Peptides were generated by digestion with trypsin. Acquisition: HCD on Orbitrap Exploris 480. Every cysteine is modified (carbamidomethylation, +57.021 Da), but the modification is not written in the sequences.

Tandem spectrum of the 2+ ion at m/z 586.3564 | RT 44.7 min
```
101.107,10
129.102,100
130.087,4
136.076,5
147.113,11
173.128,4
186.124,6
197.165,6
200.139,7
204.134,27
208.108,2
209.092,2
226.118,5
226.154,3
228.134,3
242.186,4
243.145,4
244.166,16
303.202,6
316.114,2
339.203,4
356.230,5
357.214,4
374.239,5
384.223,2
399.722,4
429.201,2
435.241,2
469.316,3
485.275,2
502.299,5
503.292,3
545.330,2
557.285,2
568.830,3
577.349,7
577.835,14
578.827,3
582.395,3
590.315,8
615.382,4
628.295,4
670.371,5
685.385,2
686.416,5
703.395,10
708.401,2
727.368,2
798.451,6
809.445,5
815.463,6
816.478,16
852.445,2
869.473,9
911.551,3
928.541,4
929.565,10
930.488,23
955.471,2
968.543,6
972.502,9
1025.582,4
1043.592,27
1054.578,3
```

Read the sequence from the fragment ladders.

From precursor m/z 586.3564 and charge 2+, the neutral mass comes to 1170.698 Da.

y ions: C-terminus first, starting mass water plus a proton (19.018):
y1 147.113: +128.095 = K
y2 244.166: +97.053 = P
y 590.315: +346.149 = a gap of unknown composition
y 703.395: +113.080 = L/I
y 816.478: +113.083 = L/I
y 929.565: +113.087 = L/I
y 1043.592: +114.027 = N
Last y ion to whole peptide (MH+): 128.11 = K

b ladder from the N-terminus, baseline proton = 1.007:
b2 243.145: +242.138 = tentatively E + L/I, or K + N, order unknown
b3 356.230: +113.085 = L/I
b4 469.316: +113.086 = L/I
b5 582.395: +113.079 = L/I
b 928.541: +346.146 = a gap of unknown composition
b 1025.582: +97.041 = P
Interval from the last b ion to the full peptide (MH+ less H2O): 128.11 = K

Combined: KNLLL(346.146 Da)PK. These steps give only the mass of each gap. Each L may be isoleucine.

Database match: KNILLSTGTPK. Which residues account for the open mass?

STGT weighs 346.149, for the gap of 346.146.
Peptide mass: 1170.697 Da (calculated).

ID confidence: near certain
Explained peaks:
129.102,y1-H2O
1043.592,y10
816.478,y8
244.166,y2
577.835,parent-NH3++
147.113,y1
703.395,y7
101.107,a1
929.565,y9
590.315,y6
577.349,parent-H2O++
356.230,b3
226.118,b2-NH3
928.541,b9
1025.582,b10
130.087,y1-NH3
243.145,b2
339.203,b3-NH3
469.316,b4
911.551,y9-H2O
226.154,y2-H2O
582.395,b5
485.275,y5-H2O
685.385,y7-H2O
384.223,y4-H2O
Probable co-eluting peptide: KLDEAIQAVGK, charge 2, m/z 586.33; its peaks: y2 204.134, b2 242.186, y3 303.202, b3 357.214, y4 374.239, y5 502.299, y6 615.382, y7 686.416, y8 815.463, b8 869.473, y9 930.488, b9 968.543